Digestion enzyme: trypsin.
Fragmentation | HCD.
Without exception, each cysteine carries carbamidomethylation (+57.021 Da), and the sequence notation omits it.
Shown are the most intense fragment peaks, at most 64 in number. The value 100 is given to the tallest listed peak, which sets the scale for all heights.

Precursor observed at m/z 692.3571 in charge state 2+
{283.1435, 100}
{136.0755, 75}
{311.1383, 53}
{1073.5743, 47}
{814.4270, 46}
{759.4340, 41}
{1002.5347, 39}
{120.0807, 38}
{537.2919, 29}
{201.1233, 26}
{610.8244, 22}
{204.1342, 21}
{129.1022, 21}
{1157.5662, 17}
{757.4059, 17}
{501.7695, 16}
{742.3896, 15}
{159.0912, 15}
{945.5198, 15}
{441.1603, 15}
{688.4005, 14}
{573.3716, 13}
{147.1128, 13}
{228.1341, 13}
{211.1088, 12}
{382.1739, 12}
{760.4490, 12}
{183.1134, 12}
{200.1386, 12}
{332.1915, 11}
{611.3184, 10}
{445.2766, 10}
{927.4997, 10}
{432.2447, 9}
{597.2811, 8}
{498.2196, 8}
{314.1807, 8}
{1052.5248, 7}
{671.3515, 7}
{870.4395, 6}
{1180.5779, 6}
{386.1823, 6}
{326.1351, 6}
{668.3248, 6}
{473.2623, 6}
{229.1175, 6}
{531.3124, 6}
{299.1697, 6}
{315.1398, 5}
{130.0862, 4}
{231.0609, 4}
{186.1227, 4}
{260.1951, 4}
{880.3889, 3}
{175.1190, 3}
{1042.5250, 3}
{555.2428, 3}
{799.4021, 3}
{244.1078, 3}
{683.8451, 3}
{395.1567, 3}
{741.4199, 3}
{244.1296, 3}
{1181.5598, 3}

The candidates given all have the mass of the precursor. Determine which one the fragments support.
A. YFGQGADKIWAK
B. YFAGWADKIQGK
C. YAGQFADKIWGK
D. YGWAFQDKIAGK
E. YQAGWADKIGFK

B (YFAGWADKIQGK). Count the b and y ions that match: 6 for A, 18 for B, 4 for C, 5 for D and 2 for E.

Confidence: 0.99
Peak annotations:
120.08	imm F
129.10	y(1)-H2O
130.09	y(1)-NH3
136.08	imm Y
147.11	y(1)
159.09	imm W
186.12	y(2)-H2O
204.13	y(2)
244.11	int(GW)
244.13	int(DK)
283.14	a(2)
299.17	int(IQG)
311.14	b(2)
314.18	y(3)-H2O
332.19	y(3)
382.17	b(3)
386.18	int(AGWA)
445.28	y(4)
473.26	y(8)++
501.77	y(9)++
537.29	y(10)++
573.37	y(5)
610.82	y(11)++
683.85	prec-NH3++
688.40	y(6)
741.42	y(7)-H2O
759.43	y(7)
927.50	y(8)-H2O
945.52	y(8)
1002.53	y(9)
1052.52	b(9)
1073.57	y(10)
1180.58	b(10)